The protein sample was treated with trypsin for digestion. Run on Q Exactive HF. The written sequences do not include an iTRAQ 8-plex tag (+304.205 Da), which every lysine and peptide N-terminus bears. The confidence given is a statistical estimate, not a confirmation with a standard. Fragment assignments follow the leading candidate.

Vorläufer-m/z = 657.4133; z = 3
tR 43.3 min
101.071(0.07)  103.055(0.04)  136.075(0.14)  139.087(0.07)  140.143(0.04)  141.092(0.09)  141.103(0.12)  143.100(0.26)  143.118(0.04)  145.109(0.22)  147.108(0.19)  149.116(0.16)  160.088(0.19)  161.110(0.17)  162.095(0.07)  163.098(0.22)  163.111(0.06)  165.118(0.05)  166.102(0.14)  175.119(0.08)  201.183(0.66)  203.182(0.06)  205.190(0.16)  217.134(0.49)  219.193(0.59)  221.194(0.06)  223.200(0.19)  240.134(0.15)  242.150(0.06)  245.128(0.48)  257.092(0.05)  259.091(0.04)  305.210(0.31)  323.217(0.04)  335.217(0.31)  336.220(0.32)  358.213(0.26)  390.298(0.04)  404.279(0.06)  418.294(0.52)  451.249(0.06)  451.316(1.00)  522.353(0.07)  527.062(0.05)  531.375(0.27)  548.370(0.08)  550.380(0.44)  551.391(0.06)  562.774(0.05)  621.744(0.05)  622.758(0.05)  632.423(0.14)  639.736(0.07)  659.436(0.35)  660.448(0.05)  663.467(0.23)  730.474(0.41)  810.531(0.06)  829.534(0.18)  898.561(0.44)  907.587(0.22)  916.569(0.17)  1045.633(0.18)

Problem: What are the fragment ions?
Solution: 451.316 (y1) | 550.380 (y2) | 663.467 (y3) | 810.531 (y4) | 907.587 (y5) | 418.294 (b1) | 531.375 (b2) | 659.436 (b3) | 730.474 (b4) | 829.534 (b5) | 916.569 (b6) | 898.561 (b6-H2O) | 1045.633 (b7-H2O) | 390.298 (a1) | 358.213 (internal PFL) | 101.071 (imm. Q) | 305.210 (intact tag)

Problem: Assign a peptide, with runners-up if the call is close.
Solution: ILQAVSFPFLVK
Probability: 0.99

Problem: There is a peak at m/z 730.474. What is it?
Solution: The peak at m/z 730.474 is assigned to b4, which represents the first 4 residues (ILQA), charge 1+.

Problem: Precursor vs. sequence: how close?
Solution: The computed m/z is 657.4148; the error is therefore -2.3 ppm.

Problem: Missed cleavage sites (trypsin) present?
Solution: None present.